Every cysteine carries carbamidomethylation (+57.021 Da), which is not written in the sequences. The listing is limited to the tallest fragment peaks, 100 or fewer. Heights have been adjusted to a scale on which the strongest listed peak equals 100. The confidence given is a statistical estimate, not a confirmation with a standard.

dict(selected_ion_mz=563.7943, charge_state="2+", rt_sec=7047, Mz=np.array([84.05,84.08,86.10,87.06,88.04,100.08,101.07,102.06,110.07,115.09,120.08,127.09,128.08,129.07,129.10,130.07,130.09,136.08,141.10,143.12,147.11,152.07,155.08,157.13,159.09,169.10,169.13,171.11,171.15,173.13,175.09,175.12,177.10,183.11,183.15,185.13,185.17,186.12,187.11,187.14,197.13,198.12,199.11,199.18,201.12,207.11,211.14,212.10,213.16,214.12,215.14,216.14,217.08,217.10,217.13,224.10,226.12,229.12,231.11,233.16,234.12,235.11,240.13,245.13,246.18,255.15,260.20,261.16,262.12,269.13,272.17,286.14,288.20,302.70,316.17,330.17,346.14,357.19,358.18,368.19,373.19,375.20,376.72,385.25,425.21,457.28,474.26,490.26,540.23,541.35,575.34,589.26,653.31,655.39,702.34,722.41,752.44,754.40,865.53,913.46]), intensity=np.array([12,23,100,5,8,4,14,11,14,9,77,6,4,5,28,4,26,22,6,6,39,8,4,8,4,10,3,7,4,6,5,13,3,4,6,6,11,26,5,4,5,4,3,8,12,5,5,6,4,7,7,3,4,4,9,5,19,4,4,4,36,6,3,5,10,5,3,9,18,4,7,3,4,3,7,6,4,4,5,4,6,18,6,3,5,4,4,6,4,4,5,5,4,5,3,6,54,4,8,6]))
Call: NVFLLDYDK
Certainty: very strong
Modifications: none
Calculated mass: 1125.5706 Da
Mass error: +3.0 ppm
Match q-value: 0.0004
Source protein: CTCHY-type domain-containing protein (CELE_F33A8.4, O62214)
Position in protein: 256-264
Measured neutral mass: 1125.574 Da
Order not shown by the fragments: N1-V2, F3-L4, Y7-D8
Matched peaks: imm(K-NH3) 84.08, imm(L/I) 86.10, a1 87.06, imm(D) 88.04, imm(F) 120.08, y1-H2O 129.10, y1-NH3 130.09, imm(Y) 136.08, y1 147.11, a2 186.12, b2 214.12, y3 425.21, b4 474.26, y4 540.23, y5 653.31, y7 913.46

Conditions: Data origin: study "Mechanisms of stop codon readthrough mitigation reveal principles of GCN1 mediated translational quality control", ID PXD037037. Organisms in this study: Caenorhabditis elegans and Homo sapiens. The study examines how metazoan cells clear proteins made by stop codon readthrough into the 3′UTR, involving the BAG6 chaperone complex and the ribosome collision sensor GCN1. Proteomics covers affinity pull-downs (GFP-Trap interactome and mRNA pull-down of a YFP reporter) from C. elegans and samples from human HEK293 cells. Cleaved with trypsin. The spectra come from Q Exactive HF, and fragmentation was by HCD.